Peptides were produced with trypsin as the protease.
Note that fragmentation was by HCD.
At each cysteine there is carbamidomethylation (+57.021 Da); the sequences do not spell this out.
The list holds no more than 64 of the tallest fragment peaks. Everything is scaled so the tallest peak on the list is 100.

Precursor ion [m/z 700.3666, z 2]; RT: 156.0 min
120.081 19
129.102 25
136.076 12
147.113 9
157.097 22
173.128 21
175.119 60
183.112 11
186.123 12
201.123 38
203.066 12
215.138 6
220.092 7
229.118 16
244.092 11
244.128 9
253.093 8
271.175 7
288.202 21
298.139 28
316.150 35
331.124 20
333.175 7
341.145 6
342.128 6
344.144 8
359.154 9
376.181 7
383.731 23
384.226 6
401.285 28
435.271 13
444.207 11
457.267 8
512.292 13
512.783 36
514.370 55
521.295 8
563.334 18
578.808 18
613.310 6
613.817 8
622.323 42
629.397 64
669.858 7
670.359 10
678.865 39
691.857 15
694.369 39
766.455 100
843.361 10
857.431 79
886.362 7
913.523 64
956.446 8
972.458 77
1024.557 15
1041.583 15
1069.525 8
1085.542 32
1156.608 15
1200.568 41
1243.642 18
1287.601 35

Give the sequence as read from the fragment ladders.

Neutral precursor mass: 1398.719 Da, from m/z 700.3666 at charge 2+.

y ladder from the C-terminus, baseline water + proton = 19.018:
y1 175.119: +156.101 = R
y2 288.202: +113.083 = L/I
y3 401.285: +113.083 = L/I
y4 514.370: +113.085 = L/I
y5 629.397: +115.027 = D
y6 766.455: +137.058 = H
y7 913.523: +147.068 = F
y8 1041.583: +128.060 = Q
y9 1156.608: +115.025 = D
y10 1243.642: +87.034 = S
Between the last y ion and the whole peptide (MH+): 156.08 = a gap that may be R, or G + V (this step gives no order)

b fragments, read from the N-terminus, starting with one proton (1.007):
b(n) 157.097: +156.090 = a gap that may be R, or G + V (this step gives no order)
b(n) 244.128: +87.031 = S
b(n) 359.154: +115.026 = D
b(n) 886.362: +527.208 = an unassigned stretch

These steps get as far as {156.090}SDQFHDLLLR, leaving the gaps open. Mass does not tell L from I, so L stands for either.

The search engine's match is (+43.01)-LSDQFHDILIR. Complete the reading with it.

The gap of 156.090 is (+43.01)-L, calculated 156.090.
The whole peptide comes to 1398.726 Da, against 1398.719 measured.

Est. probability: 99%
Peaks accounted for: 120.081 = immonium F, 129.102 = a(1), 157.097 = b(1), 175.119 = y(1), 201.123 = internal-DI-CO, 203.066 = internal-SD, 229.118 = internal-DI, 244.092 = internal-DQ, 244.128 = b(2), 253.093 = internal-HD, 271.175 = y(2)-NH3, 288.202 = y(2), 331.124 = internal-SDQ, 341.145 = b(3)-H2O, 359.154 = b(3), 383.731 = y(6)++, 401.285 = y(3), 457.267 = y(7)++, 512.292 = y(8)-H2O++, 512.783 = y(8)-NH3++, 514.370 = y(4), 521.295 = y(8)++, 578.808 = y(9)++, 613.310 = b(10)++, 613.817 = b(10)++ 13C, 622.323 = y(10)++, 629.397 = y(5), 691.857 = precursor-NH3++, 766.455 = y(6), 886.362 = b(7), 913.523 = y(7), 1024.557 = y(8)-NH3, 1041.583 = y(8), 1156.608 = y(9), 1243.642 = y(10)